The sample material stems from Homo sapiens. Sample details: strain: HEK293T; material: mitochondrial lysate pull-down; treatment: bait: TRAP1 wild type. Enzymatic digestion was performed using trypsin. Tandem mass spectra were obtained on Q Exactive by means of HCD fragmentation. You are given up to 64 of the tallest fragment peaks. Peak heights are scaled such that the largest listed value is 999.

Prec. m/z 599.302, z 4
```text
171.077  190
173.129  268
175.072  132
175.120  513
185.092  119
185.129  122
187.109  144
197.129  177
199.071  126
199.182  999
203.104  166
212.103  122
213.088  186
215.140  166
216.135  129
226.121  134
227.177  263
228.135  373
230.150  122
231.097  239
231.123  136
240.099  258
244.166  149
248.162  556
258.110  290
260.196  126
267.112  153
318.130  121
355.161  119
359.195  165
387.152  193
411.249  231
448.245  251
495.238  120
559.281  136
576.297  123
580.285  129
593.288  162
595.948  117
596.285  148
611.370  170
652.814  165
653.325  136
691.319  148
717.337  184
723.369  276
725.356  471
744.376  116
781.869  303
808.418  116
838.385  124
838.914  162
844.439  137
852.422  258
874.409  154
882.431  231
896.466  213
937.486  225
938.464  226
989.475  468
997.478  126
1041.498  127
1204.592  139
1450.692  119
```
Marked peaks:
y2: 248.162
y4: 448.245
y5: 576.297
y6: 723.369
y7: 852.422
y8: 989.475
y8^2+: 495.238
y9^2+: 559.281
y10: 1204.592
y11^2+: 653.325
y13^2+: 725.356
y15^2+: 838.914
y16^2+: 882.431
y18^2+: 997.478
b2: 227.177
y2-H2O: 230.150
y3-H2O: 359.195
a2: 199.182
int. STE: 318.130
ID: IISSTESVQGSTSKHEFQAETK
Conf.: 99%
Not ruled out: -
Modifications: none | Calculated monoisotopic mass: 2393.1710 Da | Matched intensity: 39% | Backbone bonds with an ion: 14 of 21 | Protein: Heat shock protein 75 kDa, mitochondrial (TRAP1, Q12931) | Protein's organism: Homo sapiens | Measured neutral mass: 2393.179 Da | Residues whose order the peaks leave open: T5-E6, V8-Q9, G10-S11, A19-E20, T21-K22